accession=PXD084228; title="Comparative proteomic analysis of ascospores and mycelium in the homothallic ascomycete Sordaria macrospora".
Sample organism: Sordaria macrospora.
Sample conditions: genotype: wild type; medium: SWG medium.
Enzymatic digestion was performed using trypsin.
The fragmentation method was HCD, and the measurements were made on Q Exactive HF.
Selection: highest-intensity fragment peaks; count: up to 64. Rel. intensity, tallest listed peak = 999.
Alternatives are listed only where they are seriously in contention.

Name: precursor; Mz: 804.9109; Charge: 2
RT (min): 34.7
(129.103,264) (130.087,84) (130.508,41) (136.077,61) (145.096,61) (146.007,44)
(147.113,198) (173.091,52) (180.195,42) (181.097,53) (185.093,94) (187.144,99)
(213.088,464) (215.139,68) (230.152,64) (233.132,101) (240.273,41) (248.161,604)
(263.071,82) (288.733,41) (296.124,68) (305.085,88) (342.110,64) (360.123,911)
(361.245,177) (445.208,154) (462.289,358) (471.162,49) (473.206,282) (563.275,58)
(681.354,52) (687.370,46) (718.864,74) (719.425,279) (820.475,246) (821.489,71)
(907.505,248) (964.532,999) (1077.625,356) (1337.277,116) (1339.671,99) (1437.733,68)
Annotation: 129.103 = y1-H2O, 130.087 = y1-NH3, 145.096 = a2, 147.113 = y1, 173.091 = b2, 185.093 = PD-CO internal, 187.144 = IT-CO internal, 213.088 = PD internal, 215.139 = IT internal, 230.152 = y2-H2O, 248.161 = y2, 263.071 = DM(+15.99) internal, 360.123 = PDM(+15.99) internal, 361.245 = y3, 462.289 = y4, 473.206 = PDM(+15.99)L internal, 718.864 = y14++, 719.425 = y7, 820.475 = y8, 907.505 = y9, 964.532 = y10, 1077.625 = y11, 1339.671 = y13
Hits:
1. ATPDM(+15.99)LGSTGSITITK	0.99
PTMs: oxidation on M5
Theoretical neutral mass: 1607.8076 Da
From protein: Heat shock protein 60 (SMACR_02337, A0A8S8ZTK5)
Protein positions: 335-350
Species: Sordaria macrospora
Neutral mass: 1607.807 Da
Stretches of unproven order: A1-T2, D4-M5, G10-I12